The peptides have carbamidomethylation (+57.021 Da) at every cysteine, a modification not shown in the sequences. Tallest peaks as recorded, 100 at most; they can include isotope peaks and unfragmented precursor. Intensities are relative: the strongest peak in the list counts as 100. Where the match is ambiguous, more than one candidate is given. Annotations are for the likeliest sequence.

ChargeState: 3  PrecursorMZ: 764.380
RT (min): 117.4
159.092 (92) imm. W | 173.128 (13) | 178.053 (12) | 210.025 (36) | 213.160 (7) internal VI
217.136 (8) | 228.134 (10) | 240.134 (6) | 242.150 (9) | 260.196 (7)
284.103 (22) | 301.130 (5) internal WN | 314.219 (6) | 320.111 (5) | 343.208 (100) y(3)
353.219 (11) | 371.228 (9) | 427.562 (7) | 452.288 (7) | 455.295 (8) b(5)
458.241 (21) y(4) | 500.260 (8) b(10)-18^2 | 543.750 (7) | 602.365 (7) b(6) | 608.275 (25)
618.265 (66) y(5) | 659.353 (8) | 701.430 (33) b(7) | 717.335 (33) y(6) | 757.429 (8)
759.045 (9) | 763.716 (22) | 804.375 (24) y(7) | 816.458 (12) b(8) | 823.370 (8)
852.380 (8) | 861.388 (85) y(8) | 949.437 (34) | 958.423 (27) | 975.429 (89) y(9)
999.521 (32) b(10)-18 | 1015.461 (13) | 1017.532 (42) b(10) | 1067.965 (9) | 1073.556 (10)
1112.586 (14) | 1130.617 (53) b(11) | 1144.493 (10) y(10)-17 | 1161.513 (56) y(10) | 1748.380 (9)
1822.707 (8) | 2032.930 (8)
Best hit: KGGVIFVDNSLWNGSVCDPAR, probability 0.99
Modified residues: only the fixed ones
Monoisotopic mass: 2290.1165 Da
Intensity explained: 66%
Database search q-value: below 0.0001
Species: Caenorhabditis elegans
Measured neutral mass: 2290.118 Da
Residues whose order the peaks leave open: K1-I5, N9-S10, P19-R21

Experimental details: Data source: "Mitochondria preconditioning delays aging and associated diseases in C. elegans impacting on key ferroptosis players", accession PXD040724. Sample organism: Caenorhabditis elegans. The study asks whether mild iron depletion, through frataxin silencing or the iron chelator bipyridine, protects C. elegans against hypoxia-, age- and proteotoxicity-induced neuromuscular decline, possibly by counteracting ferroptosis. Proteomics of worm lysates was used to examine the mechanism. The protease used was trypsin. Spectra from Q Exactive.